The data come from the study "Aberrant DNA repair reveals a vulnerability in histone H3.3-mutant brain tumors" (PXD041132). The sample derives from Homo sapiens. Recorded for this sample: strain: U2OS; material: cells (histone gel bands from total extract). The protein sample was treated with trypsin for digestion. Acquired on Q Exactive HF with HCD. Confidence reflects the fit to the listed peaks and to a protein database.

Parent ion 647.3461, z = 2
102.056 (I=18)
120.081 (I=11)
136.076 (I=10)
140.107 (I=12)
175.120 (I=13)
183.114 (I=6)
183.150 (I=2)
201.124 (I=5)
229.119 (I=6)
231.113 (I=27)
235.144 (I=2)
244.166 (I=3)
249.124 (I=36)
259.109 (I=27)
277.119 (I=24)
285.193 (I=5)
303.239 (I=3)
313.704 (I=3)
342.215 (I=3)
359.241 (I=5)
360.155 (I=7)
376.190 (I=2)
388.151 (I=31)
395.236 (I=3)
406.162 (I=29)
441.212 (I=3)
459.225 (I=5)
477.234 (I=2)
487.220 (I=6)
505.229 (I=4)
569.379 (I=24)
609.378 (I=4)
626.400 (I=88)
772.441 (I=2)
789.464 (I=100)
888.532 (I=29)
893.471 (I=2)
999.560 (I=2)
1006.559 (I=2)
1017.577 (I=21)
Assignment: EFEVYGPIK(prop)R
How sure: fairly confident
Competing matches: none
Mass error: +0.9 ppm; Bond coverage: 7 of 9; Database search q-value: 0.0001; Neutral mass: 1292.678 Da
Peak assignments:
ion	m/z
a1	102.056
imm F	120.081
imm Y	136.076
y1	175.120
internal EV-CO	201.124
internal EV	229.119
a2	249.124
b2-H2O	259.109
b2	277.119
y5^2+	313.704
y2-NH3	342.215
y2	359.241
internal FEV	376.190
b3-H2O	388.151
y6^2+	395.236
b3	406.162
a4	477.234
b4-H2O	487.220
b4	505.229
y4	569.379
y5-NH3	609.378
y5	626.400
y6-NH3	772.441
y6	789.464
y7	888.532
y8-H2O	999.560
y8	1017.577